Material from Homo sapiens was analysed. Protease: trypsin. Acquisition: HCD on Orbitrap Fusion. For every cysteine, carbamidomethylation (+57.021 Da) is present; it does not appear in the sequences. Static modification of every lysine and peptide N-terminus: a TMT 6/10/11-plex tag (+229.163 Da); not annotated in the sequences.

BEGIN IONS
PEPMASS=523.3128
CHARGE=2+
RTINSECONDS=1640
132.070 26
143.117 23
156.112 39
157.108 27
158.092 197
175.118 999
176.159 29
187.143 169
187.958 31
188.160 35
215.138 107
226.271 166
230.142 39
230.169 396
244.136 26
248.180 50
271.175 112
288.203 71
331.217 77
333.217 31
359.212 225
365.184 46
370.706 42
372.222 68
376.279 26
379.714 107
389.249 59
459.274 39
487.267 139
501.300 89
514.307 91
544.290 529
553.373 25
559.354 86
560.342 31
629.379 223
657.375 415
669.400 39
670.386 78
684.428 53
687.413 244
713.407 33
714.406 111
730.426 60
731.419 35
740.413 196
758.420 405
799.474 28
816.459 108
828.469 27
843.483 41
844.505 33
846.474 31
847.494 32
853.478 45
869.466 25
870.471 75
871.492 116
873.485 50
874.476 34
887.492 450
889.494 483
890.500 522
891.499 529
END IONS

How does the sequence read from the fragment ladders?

Charge 2+ and m/z 523.3128 put the neutral mass of the precursor at 1044.611 Da.

Reading from the C-terminal end, the y series starts at water plus a proton (19.018):
y1 175.118: +156.100 = R
y2 288.203: +113.085 = L/I
y3 389.249: +101.046 = T
y5 559.354: +170.105 = a mass that would fit A + V, or G + L/I
y6 687.413: +128.059 = Q
Delta (MH+ - last y): 358.21 = E with the terminal +229.16

b-ion ladder, read starting at the N-terminus, from a single proton (1.007):
b1 359.212: +358.205 = E with the terminal +229.16
b2 487.267: +128.055 = Q
b3 544.290: +57.023 = G
b4 657.375: +113.085 = L/I
b5 758.420: +101.045 = T
From the final b ion to the whole peptide (MH+ minus water): 269.19 = a mass that would fit L/I + R

EQGITLR is the matched peptide, and its calculated mass is 1044.613 Da. Note that the steps do not separate L from I.

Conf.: 99%
Interpreted peaks: 175.118 -> y1; 288.203 -> y2; 389.249 -> y3; 559.354 -> y5; 687.413 -> y6; 359.212 -> b1; 487.267 -> b2; 544.290 -> b3; 657.375 -> b4; 758.420 -> b5; 157.108 -> y1-H2O; 158.092 -> y1-NH3; 271.175 -> y2-NH3; 372.222 -> y3-NH3; 669.400 -> y6-H2O; 670.386 -> y6-NH3; 740.413 -> b5-H2O; 331.217 -> a1; 459.274 -> a2; 629.379 -> a4; 730.426 -> a5; 514.307 -> parent-H2O++; 187.143 -> internal-IT-CO; 215.138 -> internal-IT; 230.169 -> intact tag